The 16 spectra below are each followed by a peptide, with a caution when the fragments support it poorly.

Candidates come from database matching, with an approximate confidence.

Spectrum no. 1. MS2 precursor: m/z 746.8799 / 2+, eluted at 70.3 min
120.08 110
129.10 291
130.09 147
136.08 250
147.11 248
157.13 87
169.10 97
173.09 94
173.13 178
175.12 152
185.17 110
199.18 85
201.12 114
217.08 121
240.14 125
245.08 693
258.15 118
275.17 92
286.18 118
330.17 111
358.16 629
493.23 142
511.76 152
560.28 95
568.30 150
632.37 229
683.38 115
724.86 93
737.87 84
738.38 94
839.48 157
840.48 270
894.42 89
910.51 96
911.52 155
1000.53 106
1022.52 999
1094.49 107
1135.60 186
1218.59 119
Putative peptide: DEILPTTPISEQK, carrying a sodium ion in place of a proton (+21.982 Da) at an undetermined site (confidence 90%)
Peak annotations: y1 +K at 147.11; y2 +Q at 275.17; y9 at 1022.52; y9²⁺ at 511.76; y10 +L at 1135.60; b2 +DE at 245.08; b3 +I at 358.16; b5 +LP at 568.30; b11 at 1218.59; y1-H2O at 129.10; y1-NH3 at 130.09; y2-NH3 at 258.15; a2 at 217.08; a3 at 330.17; precursor-H2O²⁺ at 737.87; internal IS-CO at 173.13; internal IS at 201.12; precursor-H2O²⁺ isotope at 738.38

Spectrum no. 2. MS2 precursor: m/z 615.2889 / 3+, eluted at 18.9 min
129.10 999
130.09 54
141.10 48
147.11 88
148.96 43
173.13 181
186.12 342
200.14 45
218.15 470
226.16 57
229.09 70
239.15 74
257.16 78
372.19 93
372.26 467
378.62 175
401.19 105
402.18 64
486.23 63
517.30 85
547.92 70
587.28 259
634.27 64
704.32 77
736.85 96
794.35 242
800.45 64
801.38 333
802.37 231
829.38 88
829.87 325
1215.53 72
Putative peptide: GKADAGKEGN[Deamidated]NPAENGDAK (confidence 40%); or GKADAGKEGNN[Deamidated]PAENGDAK (confidence 40%); or anything else (confidence 20%)
Too few site-determining ions to place the modification firmly.
Peak annotations for the leading candidate: y1 +K at 147.11; y2 +A at 218.15; y7 at 704.32; y8 +P at 801.38; y8²⁺ at 401.19; y16²⁺ at 794.35; y17²⁺ +A at 829.87; b2 +GK at 186.12; b3 +A at 257.16; b4 +D at 372.19; y1-H2O at 129.10; y1-NH3 at 130.09; y2-H2O at 200.14; y5-H2O at 486.23; b3-H2O at 239.15

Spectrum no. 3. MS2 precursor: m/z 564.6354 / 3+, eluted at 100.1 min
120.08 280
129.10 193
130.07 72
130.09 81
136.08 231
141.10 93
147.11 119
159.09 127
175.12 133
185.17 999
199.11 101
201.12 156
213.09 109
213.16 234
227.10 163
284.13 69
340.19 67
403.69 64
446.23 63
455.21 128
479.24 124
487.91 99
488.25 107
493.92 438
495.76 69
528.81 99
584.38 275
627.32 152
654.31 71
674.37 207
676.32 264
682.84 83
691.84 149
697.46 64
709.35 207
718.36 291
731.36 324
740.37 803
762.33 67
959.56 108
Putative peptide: LVPELDTIVPLESTK and a potassium ion in place of a proton (+37.956 Da), position not fixed by the fragments (confidence 40%); or anything else (confidence 60%)
Peak annotations: y1 +K at 147.11; y6 at 674.37; y11²⁺ at 627.32; y12²⁺ +E at 691.84; y13²⁺ +P at 740.37; y13³⁺ at 493.92; b2 +LV at 213.16; y1-H2O at 129.10; y1-NH3 at 130.09; y3-H2O²⁺ at 159.09; y4-H2O at 446.23; y12-H2O²⁺ at 682.84; y13-H2O²⁺ at 731.36; a2 at 185.17; internal PE-CO at 199.11; internal PE at 227.10; internal PEL at 340.19

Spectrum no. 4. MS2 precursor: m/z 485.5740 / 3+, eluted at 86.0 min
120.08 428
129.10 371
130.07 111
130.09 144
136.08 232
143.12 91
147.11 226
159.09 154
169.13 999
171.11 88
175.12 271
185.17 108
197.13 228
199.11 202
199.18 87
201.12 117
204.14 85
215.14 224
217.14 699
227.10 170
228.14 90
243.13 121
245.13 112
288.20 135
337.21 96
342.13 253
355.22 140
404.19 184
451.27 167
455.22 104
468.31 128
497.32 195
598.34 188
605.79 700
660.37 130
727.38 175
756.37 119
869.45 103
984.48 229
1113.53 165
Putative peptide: no reliable match

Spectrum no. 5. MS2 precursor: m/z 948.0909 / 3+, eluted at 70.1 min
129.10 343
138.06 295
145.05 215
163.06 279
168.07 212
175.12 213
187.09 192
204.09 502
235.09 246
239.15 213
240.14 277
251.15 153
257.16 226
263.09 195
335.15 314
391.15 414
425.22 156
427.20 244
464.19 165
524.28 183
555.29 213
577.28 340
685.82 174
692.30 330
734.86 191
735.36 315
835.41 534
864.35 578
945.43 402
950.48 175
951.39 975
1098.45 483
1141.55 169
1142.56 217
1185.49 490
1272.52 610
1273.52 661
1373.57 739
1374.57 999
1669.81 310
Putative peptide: MMQKPGSNAPVGGN[Deamidated]VTSSFSGDDLEC[Carbamidomethyl]R (confidence 55%); or MMQKPGSNAPVGGNVTSSFSGDDLEC[Carbamidomethyl]R at M+1 (confidence 40%)
The 1 Da shift has two readings: isotope or deamidation.
Peak annotations for the leading candidate: y1 +R at 175.12; y2 +C[Carbamidomethyl] at 335.15; y3 +E at 464.19; y4 +L at 577.28; y5 +D at 692.30; y7 +GD at 864.35; y8 +S at 951.39; y9 +F at 1098.45; y10 +S at 1185.49; y11 +S at 1272.52; y12 +T at 1373.57; b2 +MM at 263.09; b3 +Q at 391.15; b9 at 945.43; b11 +PV at 1141.55; a2 at 235.09; internal QK at 257.16; internal PGSNA at 427.20; b11 isotope at 1142.56; y11 isotope at 1273.52; y12 isotope at 1374.57

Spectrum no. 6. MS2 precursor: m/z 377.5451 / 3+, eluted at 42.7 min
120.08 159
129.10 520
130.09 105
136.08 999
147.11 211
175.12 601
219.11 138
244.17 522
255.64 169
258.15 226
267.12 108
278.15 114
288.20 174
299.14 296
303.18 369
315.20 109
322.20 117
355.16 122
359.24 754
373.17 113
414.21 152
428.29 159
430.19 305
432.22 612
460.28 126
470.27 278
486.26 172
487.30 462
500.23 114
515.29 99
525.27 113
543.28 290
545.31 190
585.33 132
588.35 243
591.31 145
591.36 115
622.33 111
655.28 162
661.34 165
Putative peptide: KEN[Deamidated]GITQALR (confidence 98%)
Peak annotations: y1 +R at 175.12; y2 +L at 288.20; y3 +A at 359.24; y4 +Q at 487.30; y5 +T at 588.35; b2 +KE at 258.15; b3 +N[Deamidated] at 373.17; b4 +G at 430.19; b5 +I at 543.28; y4-NH3 at 470.27; b3-H2O at 355.16; b5-H2O at 525.27; a5 at 515.29

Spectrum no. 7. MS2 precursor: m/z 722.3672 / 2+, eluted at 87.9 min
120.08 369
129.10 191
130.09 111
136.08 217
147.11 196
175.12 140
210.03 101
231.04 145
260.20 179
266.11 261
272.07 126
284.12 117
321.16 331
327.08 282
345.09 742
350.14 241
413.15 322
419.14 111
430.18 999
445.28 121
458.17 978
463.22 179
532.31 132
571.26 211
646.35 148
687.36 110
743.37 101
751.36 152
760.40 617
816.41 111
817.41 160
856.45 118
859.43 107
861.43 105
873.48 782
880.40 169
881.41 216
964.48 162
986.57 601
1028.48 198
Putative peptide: C[Pyro-carbamidomethyl]SNILLNNSGQIK (confidence 75%); or anything else (confidence 25%)
Peak annotations: y1 +K at 147.11; y2 +I at 260.20; y4 +GQ at 445.28; y5 +S at 532.31; y6 +N at 646.35; y7 +N at 760.40; y8 +L at 873.48; y9 +L at 986.57; b2 +C[Pyro-carbamidomethyl]S at 231.04; b3 +N at 345.09; b4 +I at 458.17; b5 +L at 571.26; y1-H2O at 129.10; y1-NH3 at 130.09; y7-NH3 at 743.37; y8-NH3 at 856.45; b3-H2O at 327.08; a4 at 430.18

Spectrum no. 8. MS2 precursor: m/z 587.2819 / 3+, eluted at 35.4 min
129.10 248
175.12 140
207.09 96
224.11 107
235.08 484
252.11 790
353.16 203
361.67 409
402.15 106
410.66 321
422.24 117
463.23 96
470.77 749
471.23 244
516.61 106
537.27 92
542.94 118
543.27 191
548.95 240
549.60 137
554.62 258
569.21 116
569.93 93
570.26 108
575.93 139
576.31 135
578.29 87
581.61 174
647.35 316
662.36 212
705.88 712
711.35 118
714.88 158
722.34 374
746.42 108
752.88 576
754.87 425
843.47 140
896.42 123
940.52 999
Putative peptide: NHSGS[Phospho]RTPPVALNSSR (confidence 65%); or NHSGSRT[Phospho]PPVALNSSR (confidence 30%)
Too few site-determining ions to place the modification firmly.
Peak annotations for the leading candidate: y1 +R at 175.12; y4 +NSS at 463.23; y5 +L at 576.31; y6 +A at 647.35; y7 +V at 746.42; y8 +P at 843.47; y8²⁺ at 422.24; y9 +P at 940.52; y9²⁺ at 470.77; y13²⁺ at 711.35; y14²⁺ +S at 754.87; b2 +NH at 252.11; b7²⁺ at 410.66; y13-H3PO4²⁺ at 662.36; y14-H3PO4²⁺ at 705.88; b2-NH3 at 235.08; b7-H3PO4 at 722.34; b7-H3PO4²⁺ at 361.67; b7-NH3²⁺ at 402.15; a2 at 224.11; precursor-H3PO4³⁺ at 554.62; precursor-NH3³⁺ at 581.61

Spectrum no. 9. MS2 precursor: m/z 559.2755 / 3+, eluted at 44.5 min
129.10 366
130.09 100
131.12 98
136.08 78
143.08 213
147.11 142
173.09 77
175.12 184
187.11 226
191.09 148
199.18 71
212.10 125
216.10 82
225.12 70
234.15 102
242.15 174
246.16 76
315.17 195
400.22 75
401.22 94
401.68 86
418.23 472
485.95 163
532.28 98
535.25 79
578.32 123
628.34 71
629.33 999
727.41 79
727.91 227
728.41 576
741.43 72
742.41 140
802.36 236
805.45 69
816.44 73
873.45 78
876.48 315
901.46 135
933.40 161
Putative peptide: AEKEDTQMLPNPSSK at M+1 (confidence 99%)
Peak annotations: y1 +K at 147.11; y2 +S at 234.15; y4 +PS at 418.23; y5 +N at 532.28; y6 +P at 629.33; y6²⁺ at 315.17; y7 +L at 742.41; y8 +M at 873.45; b7 at 802.36; b7²⁺ at 401.68; b8 +M at 933.40; y1-H2O at 129.10; y1-NH3 at 130.09; y4-H2O at 400.22; a2 at 173.09; internal PN at 212.10

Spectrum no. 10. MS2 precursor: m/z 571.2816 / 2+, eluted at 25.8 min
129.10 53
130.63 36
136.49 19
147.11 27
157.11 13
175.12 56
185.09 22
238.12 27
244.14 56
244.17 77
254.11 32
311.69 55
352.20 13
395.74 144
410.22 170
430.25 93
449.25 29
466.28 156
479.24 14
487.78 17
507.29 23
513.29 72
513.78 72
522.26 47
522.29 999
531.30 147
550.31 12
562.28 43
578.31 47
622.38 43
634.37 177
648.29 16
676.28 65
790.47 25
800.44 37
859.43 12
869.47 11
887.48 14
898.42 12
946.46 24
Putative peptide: RSPS[Phospho]PAPPPR (confidence 98%)
Peak annotations: y1 +R at 175.12; y4 +PPP at 466.28; y6 +PA at 634.37; y8 +PS[Phospho] at 898.42; b2 +RS at 244.14; b6 at 676.28; y1-H2O at 157.11; y3-NH3 at 352.20; y4-NH3 at 449.25; y8-H3PO4 at 800.44; y9-H3PO4 at 887.48; b4-H3PO4 at 410.22; b6-H3PO4 at 578.31; b9-H3PO4 at 869.47; a6 at 648.29; precursor-H3PO4²⁺ at 522.29; precursor-H2O²⁺ at 562.28; internal SP at 185.09

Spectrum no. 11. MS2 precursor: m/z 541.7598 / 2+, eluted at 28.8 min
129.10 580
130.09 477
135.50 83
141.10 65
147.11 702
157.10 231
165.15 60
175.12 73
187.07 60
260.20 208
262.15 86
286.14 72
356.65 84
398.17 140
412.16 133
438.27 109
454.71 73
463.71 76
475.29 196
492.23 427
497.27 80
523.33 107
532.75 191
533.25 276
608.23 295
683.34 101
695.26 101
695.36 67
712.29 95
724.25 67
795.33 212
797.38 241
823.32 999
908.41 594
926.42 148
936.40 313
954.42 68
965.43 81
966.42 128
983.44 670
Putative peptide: no reliable match

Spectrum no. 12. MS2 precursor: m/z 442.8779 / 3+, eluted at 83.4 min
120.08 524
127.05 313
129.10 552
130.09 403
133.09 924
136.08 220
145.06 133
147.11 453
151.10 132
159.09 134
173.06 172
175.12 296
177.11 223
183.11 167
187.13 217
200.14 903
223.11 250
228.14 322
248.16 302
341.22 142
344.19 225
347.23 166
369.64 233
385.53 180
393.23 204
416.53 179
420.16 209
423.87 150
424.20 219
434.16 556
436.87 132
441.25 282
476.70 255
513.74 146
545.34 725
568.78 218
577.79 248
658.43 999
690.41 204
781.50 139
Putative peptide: GDGEVLEEIVTK and a potassium ion in place of a proton (+37.956 Da), position not fixed by the fragments (confidence 40%); or anything else (confidence 60%)
Peak annotations: y1 +K at 147.11; y2 +T at 248.16; y3 +V at 347.23; y10²⁺ at 577.79; y10³⁺ at 385.53; y11³⁺ +D at 423.87; b2 +GD at 173.06; y1-H2O at 129.10; y1-NH3 at 130.09; y10-H2O²⁺ at 568.78; a2 at 145.06; precursor-H2O³⁺ at 436.87; y11³⁺ isotope at 424.20

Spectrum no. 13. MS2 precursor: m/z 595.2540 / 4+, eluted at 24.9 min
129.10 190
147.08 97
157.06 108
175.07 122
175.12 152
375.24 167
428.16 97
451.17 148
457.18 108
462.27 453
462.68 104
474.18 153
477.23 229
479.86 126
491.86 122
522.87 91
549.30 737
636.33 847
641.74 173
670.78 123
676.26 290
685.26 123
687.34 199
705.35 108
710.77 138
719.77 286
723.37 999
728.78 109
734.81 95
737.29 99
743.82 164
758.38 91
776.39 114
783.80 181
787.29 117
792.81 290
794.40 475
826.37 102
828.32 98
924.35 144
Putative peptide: NRHS[Phospho]PDHPGM[Oxidation]GSSQASSSSSLR (confidence 65%); or NRHS[Phospho]PDHP[Oxidation]GMGSSQASSSSSLR (confidence 20%); or anything else (confidence 15%)
Too few site-determining ions to place the modification firmly.
Peak annotations for the leading candidate: y1 +R at 175.12; y3 +SL at 375.24; y4 +S at 462.27; y5 +S at 549.30; y6 +S at 636.33; y7 +S at 723.37; y8 +A at 794.40; b6 at 787.29; b7 +H at 924.35; b7²⁺ at 462.68; b11²⁺ at 641.74; b11³⁺ at 428.16; b12²⁺ +S at 685.26; b12³⁺ at 457.18; b13²⁺ +S at 728.78; b14²⁺ +Q at 792.81; b15²⁺ +A at 828.32; y7-H2O at 705.35; y8-H2O at 776.39; b4-H3PO4 at 477.23; b7-H3PO4 at 826.37; b12-H2O²⁺ at 676.26; b13-H2O²⁺ at 719.77; b14-H3PO4²⁺ at 743.82; b14-H2O²⁺ at 783.80; internal SS-CO at 147.08; internal SS-H2O at 157.06; internal SS at 175.07

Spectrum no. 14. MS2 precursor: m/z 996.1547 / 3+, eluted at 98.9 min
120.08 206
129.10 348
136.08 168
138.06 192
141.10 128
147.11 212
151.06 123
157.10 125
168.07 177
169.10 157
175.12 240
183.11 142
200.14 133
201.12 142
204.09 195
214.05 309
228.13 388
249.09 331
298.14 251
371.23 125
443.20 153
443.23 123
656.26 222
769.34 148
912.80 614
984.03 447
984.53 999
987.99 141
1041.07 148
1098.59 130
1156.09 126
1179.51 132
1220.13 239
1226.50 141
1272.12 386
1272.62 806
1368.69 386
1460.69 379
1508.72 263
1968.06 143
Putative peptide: LNNTPDSDWLQLKPLAGTDDSVVSEDR at M+1 (confidence 60%); or anything else (confidence 40%)
Peak annotations: y1 +R at 175.12; y14 at 1460.69; y23²⁺ at 1272.12; b2 +LN at 228.13; b4 +NT at 443.23; a2 at 200.14; y23²⁺ isotope at 1272.62

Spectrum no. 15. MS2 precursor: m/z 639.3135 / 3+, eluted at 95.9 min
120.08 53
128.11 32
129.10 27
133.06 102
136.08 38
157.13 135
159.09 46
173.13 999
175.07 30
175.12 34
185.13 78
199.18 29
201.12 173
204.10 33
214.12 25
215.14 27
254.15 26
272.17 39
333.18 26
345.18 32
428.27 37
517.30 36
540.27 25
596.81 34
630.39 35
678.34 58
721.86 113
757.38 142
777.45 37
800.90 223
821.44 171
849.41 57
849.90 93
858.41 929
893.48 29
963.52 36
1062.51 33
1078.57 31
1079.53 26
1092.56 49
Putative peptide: SLN[Deamidated]SASYLYEVMERPR (confidence 99%)
Peak annotations: y1 +R at 175.12; y2 +P at 272.17; y3 +R at 428.27; y8 at 1079.53; y8²⁺ at 540.27; y9²⁺ +L at 596.81; y10²⁺ +Y at 678.34; y11²⁺ +S at 721.86; y12²⁺ +A at 757.38; y13²⁺ +S at 800.90; y14²⁺ +N[Deamidated] at 858.41; b2 +SL at 201.12; y8-NH3 at 1062.51; y14-H2O²⁺ at 849.41; y14-NH3²⁺ at 849.90; a2 at 173.13; imm(Y) at 136.08

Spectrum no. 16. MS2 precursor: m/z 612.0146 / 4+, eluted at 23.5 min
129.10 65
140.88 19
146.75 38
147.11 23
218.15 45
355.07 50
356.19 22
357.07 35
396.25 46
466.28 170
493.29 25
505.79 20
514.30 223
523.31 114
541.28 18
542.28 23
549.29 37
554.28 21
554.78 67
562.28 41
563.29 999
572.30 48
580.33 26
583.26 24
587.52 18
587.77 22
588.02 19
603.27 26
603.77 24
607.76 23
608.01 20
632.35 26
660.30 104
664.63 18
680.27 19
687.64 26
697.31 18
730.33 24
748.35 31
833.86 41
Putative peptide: KSAS[Phospho]PEVSEGHENQHGQESEAK (confidence 65%); or KS[Phospho]ASPEVSEGHENQHGQESEAK (confidence 20%); or anything else (confidence 15%)
Too few site-determining ions to place the modification firmly.
Peak annotations for the leading candidate: y1 +K at 147.11; y2 +A at 218.15; y7 at 748.35; y12²⁺ at 697.31; y15²⁺ +SEG at 833.86; y18³⁺ +PEV at 664.63; b6 at 680.27; y1-H2O at 129.10; b4-H3PO4 at 356.19; precursor-H3PO4⁴⁺ at 587.52; precursor-NH3⁴⁺ at 607.76; precursor-H3PO4⁴⁺ isotope at 587.77; precursor-H3PO4⁴⁺ 2nd isotope at 588.02; precursor-NH3⁴⁺ isotope at 608.01

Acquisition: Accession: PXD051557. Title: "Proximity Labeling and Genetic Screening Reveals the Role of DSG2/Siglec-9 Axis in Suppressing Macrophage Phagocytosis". Sample species: Homo sapiens. Conditions of this sample: strain: A375 melanoma cell line; material: cells; extract: streptavidin enrichment of biotinylated proteins. Digest: trypsin. Acquisition: HCD on Q Exactive.